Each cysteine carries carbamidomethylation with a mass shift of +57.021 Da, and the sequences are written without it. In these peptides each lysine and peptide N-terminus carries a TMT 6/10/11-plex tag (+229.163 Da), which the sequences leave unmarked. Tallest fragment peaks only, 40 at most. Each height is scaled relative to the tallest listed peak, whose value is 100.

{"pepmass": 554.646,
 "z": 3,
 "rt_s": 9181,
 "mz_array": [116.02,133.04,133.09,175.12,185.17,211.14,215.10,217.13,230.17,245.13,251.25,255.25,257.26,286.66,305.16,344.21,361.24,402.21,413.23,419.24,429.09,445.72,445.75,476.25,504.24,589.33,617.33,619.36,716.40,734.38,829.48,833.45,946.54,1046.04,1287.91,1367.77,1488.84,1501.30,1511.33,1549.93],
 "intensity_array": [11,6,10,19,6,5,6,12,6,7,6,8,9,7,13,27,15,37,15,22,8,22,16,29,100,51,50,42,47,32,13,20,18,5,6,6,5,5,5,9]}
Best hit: NCIVLVDSLPFR
Confidence in the match: 0.99
Could also be: -
PTMs: only the fixed ones
Formula: C72[13C]4H125N18[15N]O20S
Calculated mass: 1660.9174 Da
Intensity explained: 76%
Bonds covered: 9 of 11
Protein match: 40S ribosomal protein S8 (A0A3Q2EBP2)
Protein positions: 129-140
Taxon: Cyprinodon variegatus
Neutral mass: 1660.916 Da
Residues the ladder does not order: S8-L9, P10-F11
Matched peaks: b2+ 504.24, a3+ 589.33, b3+ 617.33, b4+ 716.40, y5+ 619.36, y3-NH3+ 402.21, y6+ 734.38, a2+ 476.25, b1+ 344.21, y3+ 419.24, y7+ 833.45, y1+ 175.12, y8+ 946.54, b5+ 829.48, y2-NH3+ 305.16, internal PF-CO 217.13, internal PF 245.13, imm. C(cam) 133.04, internal VD 215.10, tag ion 230.17, internal LP 211.14

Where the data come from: Sample: Cyprinodon variegatus. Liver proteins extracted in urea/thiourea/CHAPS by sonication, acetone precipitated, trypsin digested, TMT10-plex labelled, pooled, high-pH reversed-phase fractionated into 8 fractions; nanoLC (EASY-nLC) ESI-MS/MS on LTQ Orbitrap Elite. Digestion protease: trypsin. Acquisition was done on LTQ Orbitrap Elite.